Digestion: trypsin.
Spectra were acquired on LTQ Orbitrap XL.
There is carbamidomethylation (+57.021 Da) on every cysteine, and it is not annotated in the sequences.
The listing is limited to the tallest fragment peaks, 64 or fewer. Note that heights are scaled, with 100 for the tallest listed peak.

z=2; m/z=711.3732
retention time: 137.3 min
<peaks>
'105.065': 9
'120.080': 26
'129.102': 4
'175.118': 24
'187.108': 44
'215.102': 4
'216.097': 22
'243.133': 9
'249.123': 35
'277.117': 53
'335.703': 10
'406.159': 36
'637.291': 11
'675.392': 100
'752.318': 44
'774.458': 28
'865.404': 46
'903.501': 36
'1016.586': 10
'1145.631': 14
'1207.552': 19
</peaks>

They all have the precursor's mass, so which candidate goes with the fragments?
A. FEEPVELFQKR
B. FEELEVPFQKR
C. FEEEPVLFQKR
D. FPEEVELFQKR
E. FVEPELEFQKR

Option B. Number of matched b and y ions: 5 for A, 8 for B, 5 for C, 1 for D and 1 for E.

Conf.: 99%
Annotated peaks: y1+ (175.118), y5+ (675.392), y6+ (774.458), y7+ (903.501), y8+ (1016.586), y9+ (1145.631), b2+ (277.117), b3+ (406.159), a2+ (249.123), int EL (243.133), immonium F (120.080)